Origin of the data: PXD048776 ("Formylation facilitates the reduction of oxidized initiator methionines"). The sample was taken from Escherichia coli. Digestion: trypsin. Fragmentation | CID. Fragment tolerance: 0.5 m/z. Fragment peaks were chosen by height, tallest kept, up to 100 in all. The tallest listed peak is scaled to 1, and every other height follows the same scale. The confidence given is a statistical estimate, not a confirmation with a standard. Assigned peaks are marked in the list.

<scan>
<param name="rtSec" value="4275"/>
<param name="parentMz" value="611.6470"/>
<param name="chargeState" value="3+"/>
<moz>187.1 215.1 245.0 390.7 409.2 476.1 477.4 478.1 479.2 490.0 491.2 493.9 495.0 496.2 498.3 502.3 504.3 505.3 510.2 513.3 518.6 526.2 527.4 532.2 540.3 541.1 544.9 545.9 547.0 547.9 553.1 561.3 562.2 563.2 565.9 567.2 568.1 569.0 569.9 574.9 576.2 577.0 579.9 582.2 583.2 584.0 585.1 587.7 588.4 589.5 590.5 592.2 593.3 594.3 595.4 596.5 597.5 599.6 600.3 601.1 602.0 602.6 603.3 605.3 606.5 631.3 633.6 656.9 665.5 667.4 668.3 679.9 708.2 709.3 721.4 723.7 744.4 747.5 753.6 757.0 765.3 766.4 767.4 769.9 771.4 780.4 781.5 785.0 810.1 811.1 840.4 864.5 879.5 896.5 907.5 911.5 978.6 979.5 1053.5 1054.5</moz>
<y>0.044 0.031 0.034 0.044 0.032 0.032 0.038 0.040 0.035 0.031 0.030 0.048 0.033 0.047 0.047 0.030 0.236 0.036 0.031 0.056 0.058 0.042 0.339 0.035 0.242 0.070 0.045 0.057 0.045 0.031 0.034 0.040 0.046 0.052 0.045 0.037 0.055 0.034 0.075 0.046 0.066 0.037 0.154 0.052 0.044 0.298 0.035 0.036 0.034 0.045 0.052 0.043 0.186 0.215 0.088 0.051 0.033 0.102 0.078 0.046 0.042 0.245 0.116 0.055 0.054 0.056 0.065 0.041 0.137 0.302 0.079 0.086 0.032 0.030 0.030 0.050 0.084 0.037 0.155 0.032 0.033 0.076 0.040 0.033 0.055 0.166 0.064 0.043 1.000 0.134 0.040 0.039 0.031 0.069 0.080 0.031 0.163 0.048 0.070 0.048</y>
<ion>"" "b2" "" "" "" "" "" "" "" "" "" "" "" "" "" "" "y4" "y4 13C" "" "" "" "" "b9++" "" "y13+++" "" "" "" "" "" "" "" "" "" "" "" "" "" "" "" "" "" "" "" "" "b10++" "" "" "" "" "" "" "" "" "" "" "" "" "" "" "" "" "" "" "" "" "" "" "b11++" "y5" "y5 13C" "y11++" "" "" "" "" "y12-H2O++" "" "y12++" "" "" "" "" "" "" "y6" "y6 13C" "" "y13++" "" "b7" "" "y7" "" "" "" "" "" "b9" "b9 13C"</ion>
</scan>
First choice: DVLM[+15.9949]EHVNVLYPM[+15.9949]LK [99%]
Modifications: oxidation on M4 and oxidation on M13; Elemental formula: C82H133N19O24S2; Precursor mass error: -1.1 ppm; Cleavages seen: 8 of 14; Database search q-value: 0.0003; Observed mass: 1831.919 Da; Residues whose order the peaks leave open: D1-V2, E5-V7, P12-K15